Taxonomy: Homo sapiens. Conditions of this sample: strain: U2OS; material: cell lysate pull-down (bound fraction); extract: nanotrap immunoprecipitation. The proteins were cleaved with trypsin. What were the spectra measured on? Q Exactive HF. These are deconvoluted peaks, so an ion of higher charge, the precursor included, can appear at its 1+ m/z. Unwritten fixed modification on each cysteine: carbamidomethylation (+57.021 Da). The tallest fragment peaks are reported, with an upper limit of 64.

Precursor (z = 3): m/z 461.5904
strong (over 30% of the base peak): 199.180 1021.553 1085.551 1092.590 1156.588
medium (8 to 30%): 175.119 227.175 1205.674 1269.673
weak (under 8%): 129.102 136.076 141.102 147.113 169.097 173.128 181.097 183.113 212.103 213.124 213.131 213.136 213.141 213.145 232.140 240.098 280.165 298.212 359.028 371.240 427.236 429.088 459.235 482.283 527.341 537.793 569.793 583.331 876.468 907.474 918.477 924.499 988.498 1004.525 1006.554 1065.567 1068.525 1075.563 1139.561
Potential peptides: {"IIAPANM(+15.99)ERPVR": "very strong, 99%"}
Mods: oxidation on M7
Chemical formula: C59H103N19O17S
Calculated monoisotopic mass: 1381.7500 Da
Mass error: -0.5 ppm
Matched intensity: 89%
Source protein: Abl interactor 1 (ABI1, Q8IZP0)
Location: 124-135
Protein's organism: Homo sapiens
Observed mass: 1381.749 Da
Residues the ladder does not order: N6-E8, P10-V11
Peak labels:
y1 +R: 175.119
y3 +PV: 371.240
y4 +R: 527.341
y7 2+ +NM(+15.99)E: 459.235
y8 +A: 988.498
y9 +P: 1085.551
y10 +A: 1156.588
y11 +I: 1269.673
b2 +II: 227.175
b3 +A: 298.212
y7-CH4SO 2+: 427.236
y8-CH4SO: 924.499
y9-CH4SO: 1021.553
y9-NH3: 1068.525
y10-CH4SO: 1092.590
y10-NH3: 1139.561
y10-H2O 2+: 569.793
y11-CH4SO: 1205.674
a2: 199.180
int AP-CO: 141.102
int AP: 169.097